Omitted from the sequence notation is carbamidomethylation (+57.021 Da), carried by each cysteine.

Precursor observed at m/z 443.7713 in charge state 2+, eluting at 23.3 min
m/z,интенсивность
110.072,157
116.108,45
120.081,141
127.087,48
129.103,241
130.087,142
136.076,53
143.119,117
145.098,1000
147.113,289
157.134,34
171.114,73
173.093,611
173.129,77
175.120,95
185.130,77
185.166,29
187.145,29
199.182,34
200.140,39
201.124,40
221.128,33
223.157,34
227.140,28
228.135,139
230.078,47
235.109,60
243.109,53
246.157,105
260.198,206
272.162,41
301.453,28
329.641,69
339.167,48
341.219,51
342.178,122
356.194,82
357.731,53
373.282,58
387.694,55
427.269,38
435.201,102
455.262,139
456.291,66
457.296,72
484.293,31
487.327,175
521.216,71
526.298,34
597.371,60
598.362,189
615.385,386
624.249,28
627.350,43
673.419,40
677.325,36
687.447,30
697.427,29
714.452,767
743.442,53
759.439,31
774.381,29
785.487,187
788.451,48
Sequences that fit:
- TAVQNLIK (confidence 0.99)
PTMs: none | Calculated mass: 885.5284 Da | Precursor mass error: -0.4 ppm | Explained intensity: 71% | Protein: Ecm29 proteasome adaptor and scaffold (ecpas, B8A5L1) | Residues: 722-729 | Neutral mass: 885.528 Da | Residues whose order the peaks leave open: none
Assignments: {"147.113": "y1", "260.198": "y2", "373.282": "y3", "487.327": "y4", "615.385": "y5", "714.452": "y6", "357.731": "y6++", "785.487": "y7", "173.093": "b2", "272.162": "b3", "627.350": "b6", "129.103": "y1-H2O", "130.087": "y1-NH3", "598.362": "y5-NH3", "697.427": "y6-NH3", "145.098": "a2", "143.119": "internal-AV-CO", "171.114": "internal-AV", "200.140": "internal-VQ-CO", "228.135": "internal-VQ", "243.109": "internal-QN", "341.219": "internal-NLI", "342.178": "internal-VQN", "356.194": "internal-QNL", "455.262": "internal-VQNL"}

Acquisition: Sample origin: Danio rerio. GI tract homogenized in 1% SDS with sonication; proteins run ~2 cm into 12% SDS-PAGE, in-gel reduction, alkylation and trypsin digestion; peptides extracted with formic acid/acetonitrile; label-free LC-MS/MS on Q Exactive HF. The sample: material: gastrointestinal tract. Digestion enzyme: trypsin. The instrument in this experiment was Q Exactive HF; ions were fragmented by HCD.